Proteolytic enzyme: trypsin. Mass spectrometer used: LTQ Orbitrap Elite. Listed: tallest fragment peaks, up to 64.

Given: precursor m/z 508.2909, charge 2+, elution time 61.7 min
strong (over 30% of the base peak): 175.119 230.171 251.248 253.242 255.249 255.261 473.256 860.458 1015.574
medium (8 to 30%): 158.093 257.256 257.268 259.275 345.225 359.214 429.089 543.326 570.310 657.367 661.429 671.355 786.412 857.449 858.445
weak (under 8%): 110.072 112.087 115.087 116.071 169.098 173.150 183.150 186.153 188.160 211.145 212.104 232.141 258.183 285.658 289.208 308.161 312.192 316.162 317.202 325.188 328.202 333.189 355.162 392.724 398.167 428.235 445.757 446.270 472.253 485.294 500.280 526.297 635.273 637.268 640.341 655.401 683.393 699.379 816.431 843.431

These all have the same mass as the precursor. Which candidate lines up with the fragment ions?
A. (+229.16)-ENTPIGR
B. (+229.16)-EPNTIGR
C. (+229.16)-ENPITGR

C, that is, (+229.16)-ENPITGR.

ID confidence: 99%
Explained peaks:
* 175.12 = y1
* 232.14 = y2
* 333.19 = y3
* 446.27 = y4
* 543.33 = y5
* 657.37 = y6
* 359.21 = b1
* 473.26 = b2
* 570.31 = b3
* 683.39 = b4
* 158.09 = y1-NH3
* 316.16 = y3-NH3
* 526.30 = y5-NH3
* 640.34 = y6-NH3
* 655.40 = a4
* 1015.57 = precursor
* 312.19 = PIT internal
* 325.19 = NPI internal
* 112.09 = R-NH3 immonium
* 230.17 = cleaved tag